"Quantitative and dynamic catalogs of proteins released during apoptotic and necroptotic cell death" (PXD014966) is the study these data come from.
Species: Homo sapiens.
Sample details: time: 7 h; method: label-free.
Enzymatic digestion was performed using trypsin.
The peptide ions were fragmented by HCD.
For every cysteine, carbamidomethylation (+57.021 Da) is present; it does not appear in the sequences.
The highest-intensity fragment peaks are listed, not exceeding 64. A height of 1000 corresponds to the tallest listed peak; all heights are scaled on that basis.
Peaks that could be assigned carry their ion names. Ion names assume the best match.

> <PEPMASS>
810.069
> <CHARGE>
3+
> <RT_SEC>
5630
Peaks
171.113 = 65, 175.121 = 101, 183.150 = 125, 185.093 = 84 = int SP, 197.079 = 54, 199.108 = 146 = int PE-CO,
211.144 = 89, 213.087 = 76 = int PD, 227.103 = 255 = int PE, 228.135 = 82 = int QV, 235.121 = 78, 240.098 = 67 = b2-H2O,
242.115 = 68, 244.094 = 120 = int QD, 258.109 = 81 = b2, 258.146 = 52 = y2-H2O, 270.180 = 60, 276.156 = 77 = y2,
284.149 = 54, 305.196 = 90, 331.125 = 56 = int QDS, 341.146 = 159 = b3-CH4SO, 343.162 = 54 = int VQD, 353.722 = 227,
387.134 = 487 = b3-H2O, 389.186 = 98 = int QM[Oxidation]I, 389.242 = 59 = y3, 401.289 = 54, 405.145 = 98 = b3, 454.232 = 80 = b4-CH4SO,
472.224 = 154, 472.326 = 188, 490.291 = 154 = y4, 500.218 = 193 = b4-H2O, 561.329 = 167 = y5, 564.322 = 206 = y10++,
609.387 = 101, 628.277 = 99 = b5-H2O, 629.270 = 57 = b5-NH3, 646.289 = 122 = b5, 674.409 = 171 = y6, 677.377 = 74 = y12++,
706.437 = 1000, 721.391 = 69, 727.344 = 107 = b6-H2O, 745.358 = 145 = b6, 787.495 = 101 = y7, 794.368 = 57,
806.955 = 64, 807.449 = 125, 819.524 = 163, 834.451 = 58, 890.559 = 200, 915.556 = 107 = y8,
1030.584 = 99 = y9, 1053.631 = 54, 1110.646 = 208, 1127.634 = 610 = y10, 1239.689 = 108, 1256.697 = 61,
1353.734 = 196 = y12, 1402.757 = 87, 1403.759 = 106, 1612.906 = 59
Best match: EQM[Oxidation]IQVQDSPEPDQLLATLEK, probability 99%
Modifications: oxidation on M3; Theoretical neutral mass: 2427.1839 Da; Explained intensity: 55%; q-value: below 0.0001; Organism: Homo sapiens